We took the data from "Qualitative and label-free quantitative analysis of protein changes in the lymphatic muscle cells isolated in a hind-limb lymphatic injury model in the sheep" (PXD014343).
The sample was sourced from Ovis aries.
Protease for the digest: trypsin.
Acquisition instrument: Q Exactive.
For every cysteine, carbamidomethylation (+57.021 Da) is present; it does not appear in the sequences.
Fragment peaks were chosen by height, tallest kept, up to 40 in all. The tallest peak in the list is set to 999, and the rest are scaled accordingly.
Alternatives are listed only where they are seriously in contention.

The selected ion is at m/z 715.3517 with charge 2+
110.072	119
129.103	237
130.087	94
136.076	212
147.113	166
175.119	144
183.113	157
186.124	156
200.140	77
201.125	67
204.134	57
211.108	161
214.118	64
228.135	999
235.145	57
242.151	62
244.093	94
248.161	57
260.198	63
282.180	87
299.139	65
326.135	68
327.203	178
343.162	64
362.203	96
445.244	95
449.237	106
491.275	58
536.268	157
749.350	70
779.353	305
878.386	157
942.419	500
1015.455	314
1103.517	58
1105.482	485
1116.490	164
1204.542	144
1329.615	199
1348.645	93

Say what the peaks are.
1015.455 y8, 129.103 y1-H2O, 147.113 y1, 1116.490 y9, 183.113 b2-H2O, 878.386 y7, 110.072 Imm-H, 130.087 y1-NH3, 749.350 y6, 201.125 b2, 260.198 y2

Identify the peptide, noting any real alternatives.
VTLTHEEEACLK
Match probability: 0.99

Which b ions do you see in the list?
b2.

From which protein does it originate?
Lactate dehydrogenase A (LDHA, A0AC11ENG0), residues 397 to 408.

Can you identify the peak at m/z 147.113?
m/z 147.113 represents y1, namely the last residue (K), charge 1+.

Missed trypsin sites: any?
There are none.